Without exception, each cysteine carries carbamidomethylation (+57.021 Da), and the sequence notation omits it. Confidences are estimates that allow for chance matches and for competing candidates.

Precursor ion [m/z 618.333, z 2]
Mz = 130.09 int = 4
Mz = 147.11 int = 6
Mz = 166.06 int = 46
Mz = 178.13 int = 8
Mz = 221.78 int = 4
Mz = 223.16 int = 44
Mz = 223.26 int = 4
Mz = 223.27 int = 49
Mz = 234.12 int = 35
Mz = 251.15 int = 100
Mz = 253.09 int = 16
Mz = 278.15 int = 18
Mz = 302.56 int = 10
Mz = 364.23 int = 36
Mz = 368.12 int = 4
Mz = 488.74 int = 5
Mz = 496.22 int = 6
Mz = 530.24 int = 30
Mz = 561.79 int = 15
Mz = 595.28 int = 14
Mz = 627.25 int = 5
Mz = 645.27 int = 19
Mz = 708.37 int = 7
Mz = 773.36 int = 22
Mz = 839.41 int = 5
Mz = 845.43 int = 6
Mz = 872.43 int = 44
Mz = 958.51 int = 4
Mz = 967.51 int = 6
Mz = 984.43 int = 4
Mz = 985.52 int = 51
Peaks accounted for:
m/z 147.11: y(1) +K
m/z 278.15: y(2) +M
m/z 530.24: y(4) +HD
m/z 645.27: y(5) +D
m/z 773.36: y(6) +K
m/z 872.43: y(7) +V
m/z 985.52: y(8) +I
m/z 561.79: y(9)(2+) +H
m/z 251.15: b(2) +IH
m/z 364.23: b(3) +I
m/z 958.51: b(8)
m/z 130.09: y(1)-NH3
m/z 627.25: y(5)-H2O
m/z 967.51: y(8)-H2O
m/z 223.16: a(2)
m/z 253.09: internal-DH
m/z 368.12: internal-DHD
m/z 496.22: internal-KDHD
Peptide: IHIVKDHDMK, 99%
Chemical formula: C54H90N16O15S; Intensity explained: 68%; Bond coverage: 8 of 9; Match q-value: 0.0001; Order taken from the database: H7-D8

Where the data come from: Sample species: Cajanus cajan. Sample details: material: leaf. The proteins had been digested by trypsin. Acquired on Q Exactive HF.